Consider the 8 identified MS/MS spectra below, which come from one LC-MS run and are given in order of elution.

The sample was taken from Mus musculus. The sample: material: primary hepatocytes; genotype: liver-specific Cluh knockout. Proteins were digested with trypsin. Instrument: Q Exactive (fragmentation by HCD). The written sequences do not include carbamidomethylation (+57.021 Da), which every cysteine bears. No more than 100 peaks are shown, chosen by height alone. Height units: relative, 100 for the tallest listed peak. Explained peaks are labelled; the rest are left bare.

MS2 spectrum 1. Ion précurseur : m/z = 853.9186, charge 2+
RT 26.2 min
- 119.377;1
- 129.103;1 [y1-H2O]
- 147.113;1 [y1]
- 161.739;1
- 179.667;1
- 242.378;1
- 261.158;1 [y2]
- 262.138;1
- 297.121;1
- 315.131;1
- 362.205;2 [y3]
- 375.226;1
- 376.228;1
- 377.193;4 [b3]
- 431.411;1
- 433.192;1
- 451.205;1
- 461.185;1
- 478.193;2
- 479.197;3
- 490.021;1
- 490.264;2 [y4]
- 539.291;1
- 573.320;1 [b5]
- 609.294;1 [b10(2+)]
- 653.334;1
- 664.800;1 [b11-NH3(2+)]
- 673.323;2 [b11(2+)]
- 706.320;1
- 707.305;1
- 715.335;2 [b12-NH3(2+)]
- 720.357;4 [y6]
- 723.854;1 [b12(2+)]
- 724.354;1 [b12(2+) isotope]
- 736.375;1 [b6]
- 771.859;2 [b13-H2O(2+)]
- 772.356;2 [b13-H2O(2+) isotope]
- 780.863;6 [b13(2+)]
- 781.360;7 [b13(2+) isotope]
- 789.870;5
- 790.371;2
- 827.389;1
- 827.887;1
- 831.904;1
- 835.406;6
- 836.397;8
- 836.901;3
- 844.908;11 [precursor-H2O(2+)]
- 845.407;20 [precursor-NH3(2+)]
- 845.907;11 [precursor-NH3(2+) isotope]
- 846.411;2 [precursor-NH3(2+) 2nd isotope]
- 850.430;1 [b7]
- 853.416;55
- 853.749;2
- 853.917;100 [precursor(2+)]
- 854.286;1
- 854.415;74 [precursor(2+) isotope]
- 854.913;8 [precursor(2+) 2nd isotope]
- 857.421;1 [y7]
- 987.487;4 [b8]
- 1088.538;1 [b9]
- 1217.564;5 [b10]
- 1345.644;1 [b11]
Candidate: RGYPVYNHTEQTNK
Assignment confidence: high, 99%
Calculated mass: 1705.8172 Da; Bond coverage: 10 of 13; Taxon: Mus musculus; Order not fixed by the main ion series: R1-Y3, P4-V5

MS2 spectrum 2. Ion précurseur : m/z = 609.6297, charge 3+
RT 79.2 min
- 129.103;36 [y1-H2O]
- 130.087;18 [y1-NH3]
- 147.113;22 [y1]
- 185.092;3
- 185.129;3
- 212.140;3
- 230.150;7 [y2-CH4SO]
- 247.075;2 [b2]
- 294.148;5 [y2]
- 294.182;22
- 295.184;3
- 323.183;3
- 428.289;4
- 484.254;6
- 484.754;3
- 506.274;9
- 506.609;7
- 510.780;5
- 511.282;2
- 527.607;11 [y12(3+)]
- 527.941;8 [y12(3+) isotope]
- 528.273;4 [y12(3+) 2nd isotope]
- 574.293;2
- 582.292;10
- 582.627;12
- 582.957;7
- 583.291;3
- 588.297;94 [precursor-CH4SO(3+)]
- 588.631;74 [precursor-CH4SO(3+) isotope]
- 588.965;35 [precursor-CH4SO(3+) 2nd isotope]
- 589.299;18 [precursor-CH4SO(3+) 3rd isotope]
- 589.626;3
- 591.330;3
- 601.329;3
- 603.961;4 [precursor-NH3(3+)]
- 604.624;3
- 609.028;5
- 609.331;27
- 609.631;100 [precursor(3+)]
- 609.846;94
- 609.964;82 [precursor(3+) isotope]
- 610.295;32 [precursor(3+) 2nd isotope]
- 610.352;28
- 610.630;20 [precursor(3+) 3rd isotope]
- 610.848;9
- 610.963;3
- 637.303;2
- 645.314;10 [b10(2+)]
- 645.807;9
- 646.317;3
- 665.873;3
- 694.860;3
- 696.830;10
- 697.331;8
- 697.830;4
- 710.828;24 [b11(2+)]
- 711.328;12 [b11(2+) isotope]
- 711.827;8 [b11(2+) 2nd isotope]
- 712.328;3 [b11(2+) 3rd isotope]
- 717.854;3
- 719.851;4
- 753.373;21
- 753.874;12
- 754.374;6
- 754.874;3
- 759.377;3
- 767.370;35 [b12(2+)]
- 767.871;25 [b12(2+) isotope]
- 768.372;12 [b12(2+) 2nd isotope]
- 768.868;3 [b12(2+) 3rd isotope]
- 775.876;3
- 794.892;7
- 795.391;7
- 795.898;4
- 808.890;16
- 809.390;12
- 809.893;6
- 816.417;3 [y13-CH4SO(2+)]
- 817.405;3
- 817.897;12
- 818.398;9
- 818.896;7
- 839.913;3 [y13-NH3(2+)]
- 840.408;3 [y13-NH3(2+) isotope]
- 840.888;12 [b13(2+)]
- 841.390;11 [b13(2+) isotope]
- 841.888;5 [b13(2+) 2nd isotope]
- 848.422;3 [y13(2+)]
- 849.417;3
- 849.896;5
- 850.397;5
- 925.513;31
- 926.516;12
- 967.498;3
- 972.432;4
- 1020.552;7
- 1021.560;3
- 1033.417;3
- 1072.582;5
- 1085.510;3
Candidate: MDNYRIPRENMLM(ox)K
Assignment confidence: high, 99%
Calculated mass: 1825.8637 Da; Bond coverage: 6 of 13; Order not fixed by the main ion series: N3-N10

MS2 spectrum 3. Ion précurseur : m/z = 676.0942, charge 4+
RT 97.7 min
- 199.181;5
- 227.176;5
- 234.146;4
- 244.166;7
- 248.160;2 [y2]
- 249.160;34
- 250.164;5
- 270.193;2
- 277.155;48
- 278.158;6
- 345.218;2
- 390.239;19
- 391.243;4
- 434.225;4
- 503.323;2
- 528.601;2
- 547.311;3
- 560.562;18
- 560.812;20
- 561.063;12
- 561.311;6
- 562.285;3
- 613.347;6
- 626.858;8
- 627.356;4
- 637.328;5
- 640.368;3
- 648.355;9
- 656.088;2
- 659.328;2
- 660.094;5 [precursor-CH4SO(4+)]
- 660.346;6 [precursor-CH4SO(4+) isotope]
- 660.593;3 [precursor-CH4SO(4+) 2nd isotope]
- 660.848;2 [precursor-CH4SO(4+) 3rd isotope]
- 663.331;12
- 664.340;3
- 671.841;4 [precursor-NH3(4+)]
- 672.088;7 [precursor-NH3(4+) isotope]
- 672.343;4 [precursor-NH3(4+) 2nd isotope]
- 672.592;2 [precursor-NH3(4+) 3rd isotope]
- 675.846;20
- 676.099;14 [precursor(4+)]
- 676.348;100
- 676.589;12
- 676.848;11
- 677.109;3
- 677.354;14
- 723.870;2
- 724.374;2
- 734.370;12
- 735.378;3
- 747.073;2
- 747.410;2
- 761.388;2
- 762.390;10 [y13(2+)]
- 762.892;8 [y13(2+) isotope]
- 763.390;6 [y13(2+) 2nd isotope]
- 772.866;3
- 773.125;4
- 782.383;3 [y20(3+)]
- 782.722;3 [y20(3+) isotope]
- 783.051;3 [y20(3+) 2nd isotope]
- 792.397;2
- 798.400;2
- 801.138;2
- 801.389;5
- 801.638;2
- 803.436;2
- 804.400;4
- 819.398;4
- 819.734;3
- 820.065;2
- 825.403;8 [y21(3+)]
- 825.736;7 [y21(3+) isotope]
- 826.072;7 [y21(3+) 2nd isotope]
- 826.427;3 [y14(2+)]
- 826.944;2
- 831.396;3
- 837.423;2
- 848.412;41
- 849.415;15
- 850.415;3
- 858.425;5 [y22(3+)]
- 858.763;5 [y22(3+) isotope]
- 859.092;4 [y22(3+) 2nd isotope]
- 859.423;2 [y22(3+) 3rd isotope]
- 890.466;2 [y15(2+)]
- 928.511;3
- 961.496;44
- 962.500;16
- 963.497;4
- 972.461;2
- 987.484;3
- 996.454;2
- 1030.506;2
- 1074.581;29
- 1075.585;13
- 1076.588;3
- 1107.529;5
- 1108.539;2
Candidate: KVEGFDM(ox)VQKPSNYERLESLSTK
Assignment confidence: fairly high, 90%
Calculated mass: 2700.3429 Da; Bond coverage: 7 of 22; Taxon: Mus musculus; Order not fixed by the main ion series: G4-V8, P11-S21, T22-K23

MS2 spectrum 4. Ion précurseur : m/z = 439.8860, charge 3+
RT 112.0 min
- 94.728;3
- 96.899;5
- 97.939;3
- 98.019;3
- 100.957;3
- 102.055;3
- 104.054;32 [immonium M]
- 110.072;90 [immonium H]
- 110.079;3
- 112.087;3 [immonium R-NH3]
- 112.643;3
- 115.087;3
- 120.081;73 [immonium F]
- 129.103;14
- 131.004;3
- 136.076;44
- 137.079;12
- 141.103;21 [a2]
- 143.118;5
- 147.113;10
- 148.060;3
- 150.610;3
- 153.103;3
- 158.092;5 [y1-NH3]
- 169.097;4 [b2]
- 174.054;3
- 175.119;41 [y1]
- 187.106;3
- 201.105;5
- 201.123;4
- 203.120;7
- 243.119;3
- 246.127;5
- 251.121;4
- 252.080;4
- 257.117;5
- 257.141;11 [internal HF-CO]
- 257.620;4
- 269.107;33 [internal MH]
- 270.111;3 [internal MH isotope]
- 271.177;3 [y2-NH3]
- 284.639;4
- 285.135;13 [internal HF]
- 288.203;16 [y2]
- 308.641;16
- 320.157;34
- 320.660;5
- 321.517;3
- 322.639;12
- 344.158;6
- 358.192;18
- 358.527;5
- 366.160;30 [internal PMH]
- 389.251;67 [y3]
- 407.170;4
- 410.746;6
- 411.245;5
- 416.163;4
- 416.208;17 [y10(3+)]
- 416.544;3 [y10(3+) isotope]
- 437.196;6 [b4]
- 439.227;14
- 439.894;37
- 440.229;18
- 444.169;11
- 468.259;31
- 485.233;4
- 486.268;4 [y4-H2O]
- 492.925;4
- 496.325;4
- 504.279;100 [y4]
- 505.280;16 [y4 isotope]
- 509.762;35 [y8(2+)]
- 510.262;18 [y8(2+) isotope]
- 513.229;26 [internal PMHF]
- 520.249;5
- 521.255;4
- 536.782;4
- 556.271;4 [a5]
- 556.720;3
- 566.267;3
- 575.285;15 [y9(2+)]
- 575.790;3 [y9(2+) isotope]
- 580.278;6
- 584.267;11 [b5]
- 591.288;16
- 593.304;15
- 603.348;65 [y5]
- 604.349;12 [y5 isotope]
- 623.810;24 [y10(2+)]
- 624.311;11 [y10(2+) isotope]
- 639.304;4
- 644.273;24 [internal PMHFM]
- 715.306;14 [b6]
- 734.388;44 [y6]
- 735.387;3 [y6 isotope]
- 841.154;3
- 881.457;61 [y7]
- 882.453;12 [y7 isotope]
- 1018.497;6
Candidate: APMHFMVDTLR
Assignment confidence: high, 99%
Calculated mass: 1316.6369 Da; Bond coverage: 10 of 10; Taxon: Mus musculus; Order not fixed by the main ion series: none

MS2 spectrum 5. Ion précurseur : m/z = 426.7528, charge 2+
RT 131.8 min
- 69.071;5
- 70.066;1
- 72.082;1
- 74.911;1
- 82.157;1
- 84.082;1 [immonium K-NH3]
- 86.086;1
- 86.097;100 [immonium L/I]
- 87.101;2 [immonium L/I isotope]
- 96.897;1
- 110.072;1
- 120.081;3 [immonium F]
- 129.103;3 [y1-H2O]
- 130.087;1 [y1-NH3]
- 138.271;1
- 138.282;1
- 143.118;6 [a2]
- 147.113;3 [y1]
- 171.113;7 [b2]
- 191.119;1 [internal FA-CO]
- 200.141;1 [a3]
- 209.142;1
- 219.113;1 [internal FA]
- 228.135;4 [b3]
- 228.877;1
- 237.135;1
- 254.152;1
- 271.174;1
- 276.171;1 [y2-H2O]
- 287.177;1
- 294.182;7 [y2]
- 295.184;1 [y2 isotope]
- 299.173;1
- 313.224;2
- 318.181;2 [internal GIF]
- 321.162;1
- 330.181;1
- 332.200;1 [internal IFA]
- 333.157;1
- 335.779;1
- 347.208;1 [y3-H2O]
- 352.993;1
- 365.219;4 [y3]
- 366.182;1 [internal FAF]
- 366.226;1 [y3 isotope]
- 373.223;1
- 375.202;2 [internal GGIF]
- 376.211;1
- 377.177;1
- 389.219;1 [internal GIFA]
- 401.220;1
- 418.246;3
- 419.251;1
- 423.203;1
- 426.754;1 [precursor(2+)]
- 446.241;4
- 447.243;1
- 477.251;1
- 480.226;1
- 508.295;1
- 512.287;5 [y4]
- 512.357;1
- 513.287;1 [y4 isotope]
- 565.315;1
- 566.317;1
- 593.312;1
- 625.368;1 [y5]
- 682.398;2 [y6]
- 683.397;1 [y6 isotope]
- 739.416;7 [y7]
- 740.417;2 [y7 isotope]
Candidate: IGGIFAFK
Assignment confidence: high, 99%
Calculated mass: 851.4905 Da; Bond coverage: 7 of 7; Taxon: Mus musculus; Order not fixed by the main ion series: none

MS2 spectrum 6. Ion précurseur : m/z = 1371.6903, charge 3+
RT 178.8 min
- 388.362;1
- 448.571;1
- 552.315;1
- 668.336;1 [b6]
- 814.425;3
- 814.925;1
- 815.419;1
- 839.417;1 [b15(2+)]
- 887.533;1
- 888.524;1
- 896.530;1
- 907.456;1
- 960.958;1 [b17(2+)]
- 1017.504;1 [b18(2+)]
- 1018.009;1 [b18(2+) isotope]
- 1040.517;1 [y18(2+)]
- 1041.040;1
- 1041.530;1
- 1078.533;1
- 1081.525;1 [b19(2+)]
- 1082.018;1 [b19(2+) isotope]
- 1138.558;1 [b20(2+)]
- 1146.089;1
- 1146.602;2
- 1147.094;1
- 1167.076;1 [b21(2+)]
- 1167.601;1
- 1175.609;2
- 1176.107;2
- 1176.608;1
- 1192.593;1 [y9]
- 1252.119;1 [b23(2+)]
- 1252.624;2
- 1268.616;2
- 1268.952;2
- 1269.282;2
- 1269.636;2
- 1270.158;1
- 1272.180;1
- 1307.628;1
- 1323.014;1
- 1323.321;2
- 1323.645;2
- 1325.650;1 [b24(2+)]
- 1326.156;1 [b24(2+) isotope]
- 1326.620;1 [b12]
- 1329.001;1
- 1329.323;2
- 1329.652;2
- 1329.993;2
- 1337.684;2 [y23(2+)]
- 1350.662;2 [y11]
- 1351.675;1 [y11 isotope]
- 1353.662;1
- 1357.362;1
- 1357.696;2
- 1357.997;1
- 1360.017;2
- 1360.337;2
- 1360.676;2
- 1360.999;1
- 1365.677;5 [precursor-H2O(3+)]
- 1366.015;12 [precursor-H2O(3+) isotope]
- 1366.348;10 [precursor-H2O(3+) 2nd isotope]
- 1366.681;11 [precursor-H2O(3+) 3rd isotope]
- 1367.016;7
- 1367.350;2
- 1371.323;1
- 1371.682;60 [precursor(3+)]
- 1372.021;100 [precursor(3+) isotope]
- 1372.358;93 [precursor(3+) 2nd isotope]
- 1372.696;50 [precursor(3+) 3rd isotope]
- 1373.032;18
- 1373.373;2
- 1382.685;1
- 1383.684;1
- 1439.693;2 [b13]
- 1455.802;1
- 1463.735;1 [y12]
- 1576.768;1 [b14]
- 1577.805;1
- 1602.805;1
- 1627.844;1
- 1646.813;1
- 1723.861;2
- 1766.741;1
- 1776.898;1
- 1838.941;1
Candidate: (pyro)-QVVSRDLEEETGLHTGWIQNGGLFIASNQQRLNEYK
Assignment confidence: fairly high, 90%
Calculated mass: 4112.0352 Da; Bond coverage: 14 of 35; Taxon: Mus musculus; Order not fixed by the main ion series: Q1-D6, L7-G12, G16-W17, G22-L23, A26-S27, N28-K36

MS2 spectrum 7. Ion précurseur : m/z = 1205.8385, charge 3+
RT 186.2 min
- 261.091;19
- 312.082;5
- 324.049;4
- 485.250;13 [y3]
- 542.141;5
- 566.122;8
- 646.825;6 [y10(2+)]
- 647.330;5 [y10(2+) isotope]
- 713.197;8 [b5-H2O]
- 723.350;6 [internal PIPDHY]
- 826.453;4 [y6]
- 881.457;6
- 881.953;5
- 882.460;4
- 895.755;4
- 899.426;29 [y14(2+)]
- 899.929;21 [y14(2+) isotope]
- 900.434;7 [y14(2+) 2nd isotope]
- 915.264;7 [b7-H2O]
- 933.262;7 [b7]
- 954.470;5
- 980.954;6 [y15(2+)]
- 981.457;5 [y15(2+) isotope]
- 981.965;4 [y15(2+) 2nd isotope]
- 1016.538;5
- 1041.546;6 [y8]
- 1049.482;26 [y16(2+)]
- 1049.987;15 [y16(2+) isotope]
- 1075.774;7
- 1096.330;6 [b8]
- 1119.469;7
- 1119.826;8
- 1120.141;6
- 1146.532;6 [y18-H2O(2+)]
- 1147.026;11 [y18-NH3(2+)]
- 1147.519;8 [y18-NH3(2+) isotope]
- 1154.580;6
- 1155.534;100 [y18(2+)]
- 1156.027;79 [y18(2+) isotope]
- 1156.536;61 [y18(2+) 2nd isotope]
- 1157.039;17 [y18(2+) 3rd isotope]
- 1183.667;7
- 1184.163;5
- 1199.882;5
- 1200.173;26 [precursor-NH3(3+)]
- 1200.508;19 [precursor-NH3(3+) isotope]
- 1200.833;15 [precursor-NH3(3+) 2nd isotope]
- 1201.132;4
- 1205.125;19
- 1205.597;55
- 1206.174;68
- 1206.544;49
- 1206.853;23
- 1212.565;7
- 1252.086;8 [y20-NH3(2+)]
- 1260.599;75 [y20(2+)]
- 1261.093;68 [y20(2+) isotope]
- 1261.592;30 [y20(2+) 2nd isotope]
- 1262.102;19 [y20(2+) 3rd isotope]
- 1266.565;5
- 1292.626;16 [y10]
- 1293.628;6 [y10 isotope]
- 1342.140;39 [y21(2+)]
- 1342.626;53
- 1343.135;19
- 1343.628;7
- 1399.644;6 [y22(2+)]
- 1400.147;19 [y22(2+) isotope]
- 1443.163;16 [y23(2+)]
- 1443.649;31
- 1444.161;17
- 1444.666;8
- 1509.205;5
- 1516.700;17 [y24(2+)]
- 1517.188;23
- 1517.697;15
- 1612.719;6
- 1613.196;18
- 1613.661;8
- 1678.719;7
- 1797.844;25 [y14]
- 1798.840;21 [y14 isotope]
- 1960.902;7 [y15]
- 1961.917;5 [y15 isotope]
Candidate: EM(ox)M(ox)CFSDYPIPDHYPNYMHNSQVLEYFR
Assignment confidence: fairly high, 90%
Calculated mass: 3614.5040 Da; Bond coverage: 13 of 27; Taxon: Mus musculus; Order not fixed by the main ion series: E1-C4, P9-I10, P11-D12, P15-M18, H19-N20, S21-Q22, V23-E25, Y26-R28

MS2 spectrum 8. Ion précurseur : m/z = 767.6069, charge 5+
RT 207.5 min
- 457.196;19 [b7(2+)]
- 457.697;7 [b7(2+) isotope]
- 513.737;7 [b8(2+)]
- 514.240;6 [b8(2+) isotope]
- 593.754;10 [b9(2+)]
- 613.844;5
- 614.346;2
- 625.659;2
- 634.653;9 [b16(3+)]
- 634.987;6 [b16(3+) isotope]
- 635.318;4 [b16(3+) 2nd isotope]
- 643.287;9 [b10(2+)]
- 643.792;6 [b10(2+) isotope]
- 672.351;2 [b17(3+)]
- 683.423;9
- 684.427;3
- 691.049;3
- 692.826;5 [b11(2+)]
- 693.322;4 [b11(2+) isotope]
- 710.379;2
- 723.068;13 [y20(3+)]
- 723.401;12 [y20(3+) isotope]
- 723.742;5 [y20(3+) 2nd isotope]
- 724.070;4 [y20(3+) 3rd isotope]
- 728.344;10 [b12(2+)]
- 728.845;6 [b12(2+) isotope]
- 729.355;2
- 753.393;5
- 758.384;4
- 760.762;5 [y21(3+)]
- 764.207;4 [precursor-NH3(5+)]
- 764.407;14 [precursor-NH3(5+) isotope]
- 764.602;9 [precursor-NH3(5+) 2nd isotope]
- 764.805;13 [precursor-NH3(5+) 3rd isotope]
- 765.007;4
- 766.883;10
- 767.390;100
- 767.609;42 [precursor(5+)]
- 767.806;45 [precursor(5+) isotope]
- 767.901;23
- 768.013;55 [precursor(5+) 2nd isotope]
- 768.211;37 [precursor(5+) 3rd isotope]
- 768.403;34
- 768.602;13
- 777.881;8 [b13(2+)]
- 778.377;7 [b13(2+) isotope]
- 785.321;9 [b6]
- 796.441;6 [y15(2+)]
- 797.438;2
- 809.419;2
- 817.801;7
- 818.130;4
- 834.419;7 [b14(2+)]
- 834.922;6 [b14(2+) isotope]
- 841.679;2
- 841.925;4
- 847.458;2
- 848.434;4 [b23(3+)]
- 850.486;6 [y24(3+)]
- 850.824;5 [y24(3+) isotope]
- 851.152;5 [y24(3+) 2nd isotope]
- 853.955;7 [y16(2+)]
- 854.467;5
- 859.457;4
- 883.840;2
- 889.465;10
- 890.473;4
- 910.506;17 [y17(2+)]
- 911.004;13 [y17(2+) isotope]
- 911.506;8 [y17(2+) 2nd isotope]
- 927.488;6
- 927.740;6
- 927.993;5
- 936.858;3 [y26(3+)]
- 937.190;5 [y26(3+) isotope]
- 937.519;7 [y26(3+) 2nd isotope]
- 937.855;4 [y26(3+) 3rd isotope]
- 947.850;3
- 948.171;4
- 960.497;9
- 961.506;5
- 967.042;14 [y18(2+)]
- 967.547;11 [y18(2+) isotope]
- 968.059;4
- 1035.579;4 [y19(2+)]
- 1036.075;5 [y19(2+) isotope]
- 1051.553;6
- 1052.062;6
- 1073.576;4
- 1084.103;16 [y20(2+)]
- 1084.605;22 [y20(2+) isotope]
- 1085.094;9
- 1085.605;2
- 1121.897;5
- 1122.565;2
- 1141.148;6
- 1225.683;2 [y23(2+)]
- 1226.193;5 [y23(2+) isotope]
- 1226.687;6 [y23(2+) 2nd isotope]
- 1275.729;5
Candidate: KTCEEHQLCVVAVLPHILDTGAAGRNSYLEVLLK
Assignment confidence: high, 99%
Calculated mass: 3832.9968 Da; Bond coverage: 15 of 33; Taxon: Mus musculus; Order not fixed by the main ion series: K1-H6, T20-A23, G24-K34